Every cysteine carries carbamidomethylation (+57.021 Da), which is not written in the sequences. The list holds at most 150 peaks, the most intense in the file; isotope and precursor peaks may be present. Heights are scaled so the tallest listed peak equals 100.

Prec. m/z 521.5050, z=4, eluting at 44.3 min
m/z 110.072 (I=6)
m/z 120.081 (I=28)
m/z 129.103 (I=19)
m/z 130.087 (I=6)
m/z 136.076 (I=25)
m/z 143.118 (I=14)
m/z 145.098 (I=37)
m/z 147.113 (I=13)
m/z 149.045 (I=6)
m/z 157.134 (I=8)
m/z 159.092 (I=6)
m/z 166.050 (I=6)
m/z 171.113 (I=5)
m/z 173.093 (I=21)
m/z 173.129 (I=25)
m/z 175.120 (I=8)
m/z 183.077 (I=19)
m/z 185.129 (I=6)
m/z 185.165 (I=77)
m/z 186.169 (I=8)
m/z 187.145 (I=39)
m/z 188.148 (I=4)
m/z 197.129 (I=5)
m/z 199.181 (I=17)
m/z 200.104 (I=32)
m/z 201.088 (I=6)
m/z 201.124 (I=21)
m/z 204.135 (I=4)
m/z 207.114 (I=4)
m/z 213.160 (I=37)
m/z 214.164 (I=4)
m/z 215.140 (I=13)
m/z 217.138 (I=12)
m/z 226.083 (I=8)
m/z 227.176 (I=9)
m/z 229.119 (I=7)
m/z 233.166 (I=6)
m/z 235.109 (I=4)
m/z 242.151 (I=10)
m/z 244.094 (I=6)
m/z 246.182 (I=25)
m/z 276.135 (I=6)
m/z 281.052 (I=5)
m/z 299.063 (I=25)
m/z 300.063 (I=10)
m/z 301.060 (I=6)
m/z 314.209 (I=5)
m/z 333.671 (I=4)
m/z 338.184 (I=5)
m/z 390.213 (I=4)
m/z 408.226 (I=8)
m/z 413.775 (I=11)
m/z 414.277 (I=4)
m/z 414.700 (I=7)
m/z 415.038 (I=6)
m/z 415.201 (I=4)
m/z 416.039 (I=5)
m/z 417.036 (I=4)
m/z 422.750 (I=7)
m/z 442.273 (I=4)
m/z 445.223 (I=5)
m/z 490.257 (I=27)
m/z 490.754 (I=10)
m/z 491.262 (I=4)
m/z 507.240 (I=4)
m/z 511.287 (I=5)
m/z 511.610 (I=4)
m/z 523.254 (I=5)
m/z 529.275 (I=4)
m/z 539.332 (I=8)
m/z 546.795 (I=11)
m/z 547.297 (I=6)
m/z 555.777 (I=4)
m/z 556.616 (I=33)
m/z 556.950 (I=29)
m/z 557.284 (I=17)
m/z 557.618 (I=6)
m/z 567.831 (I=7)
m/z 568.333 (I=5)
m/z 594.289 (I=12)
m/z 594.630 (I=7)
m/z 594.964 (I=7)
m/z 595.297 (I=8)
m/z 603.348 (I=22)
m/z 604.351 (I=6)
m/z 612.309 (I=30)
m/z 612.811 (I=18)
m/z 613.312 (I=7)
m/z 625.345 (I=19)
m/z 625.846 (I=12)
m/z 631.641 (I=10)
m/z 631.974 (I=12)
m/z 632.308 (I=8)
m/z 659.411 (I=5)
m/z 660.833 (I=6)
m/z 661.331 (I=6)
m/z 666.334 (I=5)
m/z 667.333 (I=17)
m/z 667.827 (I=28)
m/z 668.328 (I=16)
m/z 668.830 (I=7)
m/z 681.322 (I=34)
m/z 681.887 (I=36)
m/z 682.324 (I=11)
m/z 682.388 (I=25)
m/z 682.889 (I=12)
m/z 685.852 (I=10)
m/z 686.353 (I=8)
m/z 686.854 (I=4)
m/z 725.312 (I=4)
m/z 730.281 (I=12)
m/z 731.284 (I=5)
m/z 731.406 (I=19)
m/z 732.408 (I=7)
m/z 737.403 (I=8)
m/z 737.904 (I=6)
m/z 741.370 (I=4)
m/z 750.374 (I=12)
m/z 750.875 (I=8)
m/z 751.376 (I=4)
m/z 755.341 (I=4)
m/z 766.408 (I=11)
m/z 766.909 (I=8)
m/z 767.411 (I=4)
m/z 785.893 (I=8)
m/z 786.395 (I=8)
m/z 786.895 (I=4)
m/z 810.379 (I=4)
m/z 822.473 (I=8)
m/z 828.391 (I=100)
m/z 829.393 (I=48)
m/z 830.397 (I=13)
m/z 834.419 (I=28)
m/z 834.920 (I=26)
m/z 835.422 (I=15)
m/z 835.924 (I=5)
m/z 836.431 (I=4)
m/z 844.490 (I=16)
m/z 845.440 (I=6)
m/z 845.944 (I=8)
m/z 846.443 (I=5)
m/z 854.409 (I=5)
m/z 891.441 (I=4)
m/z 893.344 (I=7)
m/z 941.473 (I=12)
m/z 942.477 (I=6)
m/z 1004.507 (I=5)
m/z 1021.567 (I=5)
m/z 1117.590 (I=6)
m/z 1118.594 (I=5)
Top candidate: TAENPAEFIKEKEEEYR
Chance of being right: 99%
Competing matches: none
Formula: C91H139N23O33 | Error: +0.2 ppm | Matched intensity: 20% | Cleavages seen: 10 of 16 | Order not shown by the fragments: T1-A2, F8-I9, K10-K12
Annotation: 120.081 = immonium F, 136.076 = immonium Y, 145.098 = a(2), 173.093 = b(2), 175.120 = y(1), 338.184 = y(2), 555.777 = y(8)(2+), 556.616 = y(13)(3+), 556.950 = y(13)(3+) M+1, 557.284 = y(13)(3+) M+2, 557.618 = y(13)(3+) M+3, 685.852 = y(10)(2+), 686.353 = y(10)(2+) M+1, 686.854 = y(10)(2+) M+2, 725.312 = y(5), 741.370 = y(11)-H2O(2+), 750.374 = y(11)(2+), 750.875 = y(11)(2+) M+1, 751.376 = y(11)(2+) M+2, 785.893 = y(12)(2+), 786.395 = y(12)(2+) M+1, 786.895 = y(12)(2+) M+2, 834.419 = y(13)(2+), 834.920 = y(13)(2+) M+1, 835.422 = y(13)(2+) M+2, 835.924 = y(13)(2+) M+3, 891.441 = y(14)(2+)
Probably co-isolated: VLFSADGFGK (2+), giving 147.113 = y(1), 204.135 = y(2), 213.160 = b(2), 408.226 = y(4), 523.254 = y(5), 594.289 = y(6), 681.322 = y(7), 828.391 = y(8), 941.473 = y(9)

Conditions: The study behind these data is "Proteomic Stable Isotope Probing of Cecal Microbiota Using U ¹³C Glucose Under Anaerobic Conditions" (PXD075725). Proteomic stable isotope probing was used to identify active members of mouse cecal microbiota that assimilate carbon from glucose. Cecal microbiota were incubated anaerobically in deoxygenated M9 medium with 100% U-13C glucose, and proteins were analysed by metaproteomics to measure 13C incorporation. Experimental condition: organism: mouse cecal microbiota; treatment: 100% U-13C glucose labelling; medium: deoxygenated M9 medium with 0.3 g/L sodium thioglycolate; setting: anaerobic incubation. Proteins were proteolysed with trypsin. Note that the data were acquired on Orbitrap Fusion Lumos with HCD fragmentation.